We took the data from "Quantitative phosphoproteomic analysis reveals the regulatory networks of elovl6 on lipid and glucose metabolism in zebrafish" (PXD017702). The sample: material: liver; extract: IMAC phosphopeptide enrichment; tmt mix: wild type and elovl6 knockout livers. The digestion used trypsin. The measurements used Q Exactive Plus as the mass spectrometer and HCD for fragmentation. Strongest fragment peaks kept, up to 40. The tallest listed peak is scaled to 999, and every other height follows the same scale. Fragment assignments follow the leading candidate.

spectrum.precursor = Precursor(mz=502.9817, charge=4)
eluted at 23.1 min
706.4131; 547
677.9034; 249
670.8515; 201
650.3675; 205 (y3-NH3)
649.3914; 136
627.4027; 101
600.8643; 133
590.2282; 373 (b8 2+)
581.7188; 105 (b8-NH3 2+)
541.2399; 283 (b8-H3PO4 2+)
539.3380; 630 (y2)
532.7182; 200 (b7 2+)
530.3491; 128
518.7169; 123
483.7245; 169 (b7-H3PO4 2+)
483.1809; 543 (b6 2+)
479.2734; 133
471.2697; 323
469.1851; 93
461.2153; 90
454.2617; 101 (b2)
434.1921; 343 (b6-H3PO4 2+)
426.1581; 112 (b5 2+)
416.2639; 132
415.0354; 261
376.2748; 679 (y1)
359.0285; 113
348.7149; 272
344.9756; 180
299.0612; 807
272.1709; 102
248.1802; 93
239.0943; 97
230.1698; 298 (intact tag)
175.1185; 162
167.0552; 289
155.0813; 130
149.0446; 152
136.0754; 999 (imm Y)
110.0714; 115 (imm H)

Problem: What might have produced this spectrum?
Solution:
#1 [+229.1629]-SHS[+79.9663]DDNVDYQYK[+229.1629] (high)
#2 [+229.1629]-S[+79.9663]HSDDNVDYQYK[+229.1629] (very low)

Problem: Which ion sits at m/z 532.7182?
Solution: The signal at m/z 532.7182 is annotated b7 2+: the first 7 residues (SHSDDNV), charge 2+.

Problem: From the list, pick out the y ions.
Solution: y1 and y2.